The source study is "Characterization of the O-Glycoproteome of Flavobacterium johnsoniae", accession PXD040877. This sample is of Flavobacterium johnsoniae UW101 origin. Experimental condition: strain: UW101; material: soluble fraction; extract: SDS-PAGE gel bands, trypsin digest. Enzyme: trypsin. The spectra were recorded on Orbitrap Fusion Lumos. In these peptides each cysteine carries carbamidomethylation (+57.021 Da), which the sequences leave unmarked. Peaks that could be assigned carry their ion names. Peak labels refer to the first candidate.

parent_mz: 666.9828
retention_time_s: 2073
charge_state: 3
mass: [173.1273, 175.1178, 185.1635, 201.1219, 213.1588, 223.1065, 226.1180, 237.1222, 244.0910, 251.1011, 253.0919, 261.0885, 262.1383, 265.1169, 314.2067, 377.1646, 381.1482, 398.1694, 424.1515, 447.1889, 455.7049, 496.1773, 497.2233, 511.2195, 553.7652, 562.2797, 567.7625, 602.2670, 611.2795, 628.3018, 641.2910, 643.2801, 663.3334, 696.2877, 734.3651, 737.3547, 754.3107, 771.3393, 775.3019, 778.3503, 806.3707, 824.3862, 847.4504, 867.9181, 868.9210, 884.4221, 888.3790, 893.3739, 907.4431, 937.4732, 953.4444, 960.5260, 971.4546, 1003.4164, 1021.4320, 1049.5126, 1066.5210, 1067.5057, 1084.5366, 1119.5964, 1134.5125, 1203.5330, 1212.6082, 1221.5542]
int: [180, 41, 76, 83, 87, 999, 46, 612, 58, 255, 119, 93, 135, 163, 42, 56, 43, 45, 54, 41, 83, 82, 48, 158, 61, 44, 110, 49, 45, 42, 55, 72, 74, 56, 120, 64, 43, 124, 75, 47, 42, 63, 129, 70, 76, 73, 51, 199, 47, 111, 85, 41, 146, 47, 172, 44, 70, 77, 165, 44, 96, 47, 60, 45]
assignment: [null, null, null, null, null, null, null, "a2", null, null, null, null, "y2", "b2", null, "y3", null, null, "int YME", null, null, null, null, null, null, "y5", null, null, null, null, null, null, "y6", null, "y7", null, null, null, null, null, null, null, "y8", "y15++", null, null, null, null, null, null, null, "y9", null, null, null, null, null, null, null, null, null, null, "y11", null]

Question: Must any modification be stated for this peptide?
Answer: Negative.

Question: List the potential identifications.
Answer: TYMEYVDHLIATGKDDK (almost certain, 99%)

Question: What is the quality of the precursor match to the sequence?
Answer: We calculate m/z 666.9874, so the error is -6.9 ppm.

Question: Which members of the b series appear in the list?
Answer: b2.

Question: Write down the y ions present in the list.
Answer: y2, y3, y5, y6, y7, y8, y9, y11 and y15.